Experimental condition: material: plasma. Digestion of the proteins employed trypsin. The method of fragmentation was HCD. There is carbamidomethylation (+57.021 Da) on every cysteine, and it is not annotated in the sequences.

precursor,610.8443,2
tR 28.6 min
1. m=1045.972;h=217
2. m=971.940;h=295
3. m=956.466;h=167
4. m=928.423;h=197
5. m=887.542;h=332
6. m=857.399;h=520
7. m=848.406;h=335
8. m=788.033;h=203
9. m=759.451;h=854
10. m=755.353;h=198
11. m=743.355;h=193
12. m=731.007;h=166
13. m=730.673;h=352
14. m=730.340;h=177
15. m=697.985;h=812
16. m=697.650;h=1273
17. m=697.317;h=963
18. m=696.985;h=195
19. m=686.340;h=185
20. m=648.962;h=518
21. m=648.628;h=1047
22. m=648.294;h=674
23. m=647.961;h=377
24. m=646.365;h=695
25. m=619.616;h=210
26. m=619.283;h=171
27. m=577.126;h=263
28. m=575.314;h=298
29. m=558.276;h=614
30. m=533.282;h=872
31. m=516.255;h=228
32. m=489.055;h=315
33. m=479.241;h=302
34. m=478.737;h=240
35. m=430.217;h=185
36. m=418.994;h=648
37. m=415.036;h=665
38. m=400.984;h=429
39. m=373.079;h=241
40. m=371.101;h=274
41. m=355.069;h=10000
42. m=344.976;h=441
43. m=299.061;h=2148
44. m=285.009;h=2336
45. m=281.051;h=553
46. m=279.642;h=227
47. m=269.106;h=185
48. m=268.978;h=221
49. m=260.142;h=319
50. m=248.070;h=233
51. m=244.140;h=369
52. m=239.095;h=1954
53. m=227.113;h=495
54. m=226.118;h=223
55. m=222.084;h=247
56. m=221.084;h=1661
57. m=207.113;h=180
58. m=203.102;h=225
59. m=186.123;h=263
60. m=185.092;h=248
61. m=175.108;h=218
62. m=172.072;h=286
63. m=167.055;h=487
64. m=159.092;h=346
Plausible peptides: {"TTMKIIPFNR": 0.90}
Modifications: none | Molecular formula: C55H93N15O14S | Calculated mass: 1219.6747 Da | Share of listed intensity explained: 10% | Cleavages seen: 5 of 9 | Precursor neutral mass: 1219.674 Da
Peaks accounted for: a2 175.108 | b2-H2O 185.092 | b2 203.102 | y4-NH3 516.255 | y4 533.282 | b5 575.314 | y5 646.365 | y6 759.451 | y7 887.542
Likely co-fragmented peptide: SRWQQGNVFSCSVMHEALHNHYTQK, 5+, precursor 609.69. Ions: b2 244.140 | b3 430.217 | b4 558.276 | b5 686.340 | b6 743.355 | b7 857.399 | b8 956.466